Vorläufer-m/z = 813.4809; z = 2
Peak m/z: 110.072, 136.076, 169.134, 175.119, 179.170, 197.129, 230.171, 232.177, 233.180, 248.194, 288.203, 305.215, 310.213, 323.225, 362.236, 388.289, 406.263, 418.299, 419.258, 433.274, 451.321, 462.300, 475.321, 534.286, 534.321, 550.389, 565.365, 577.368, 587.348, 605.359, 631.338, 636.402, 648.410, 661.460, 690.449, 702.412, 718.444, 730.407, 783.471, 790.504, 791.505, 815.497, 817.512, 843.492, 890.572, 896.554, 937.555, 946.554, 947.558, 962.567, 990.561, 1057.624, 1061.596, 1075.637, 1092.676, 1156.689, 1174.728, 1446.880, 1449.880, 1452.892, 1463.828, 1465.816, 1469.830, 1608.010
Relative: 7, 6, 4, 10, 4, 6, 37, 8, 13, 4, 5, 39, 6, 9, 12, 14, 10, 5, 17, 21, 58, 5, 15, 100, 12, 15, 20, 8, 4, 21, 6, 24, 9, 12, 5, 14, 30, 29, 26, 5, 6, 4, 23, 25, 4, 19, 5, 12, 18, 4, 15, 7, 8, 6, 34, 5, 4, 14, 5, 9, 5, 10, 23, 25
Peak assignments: b2 (534.286), y1 (451.321), intact tag (305.215), y7 (1092.676), b4 (730.407), y4 (783.471), b5 (843.492), y3 (636.402), y2 (565.365), y5 (896.554), b1 (419.258), b6 (990.561), a4 (702.412), b7 (1061.596), internal PV (197.129), internal PVL (310.213), b3 (631.338), a5 (815.497), internal PV-28 (169.134), a6 (962.567)
Suggested sequence: (+304.21)-NDPVLFANK(+304.21), secure
Modified residues: a TMTpro tag on the N-terminus and a TMTpro tag on K9
Precursor error: +2.4 ppm
Bond coverage: 8 of 8
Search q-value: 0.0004
Protein: Lysophosphatidylcholine acyltransferase 2 (LPCAT2, Q7L5N7)
Protein positions: 297-305
Organism: Homo sapiens
Neutral mass: 1624.947 Da
Order not shown by the fragments: none

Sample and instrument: Source species: Homo sapiens. For digestion, trypsin was used. Spectra from Q Exactive HF-X. Charge deconvolution was applied to those fragments whose charge was readable.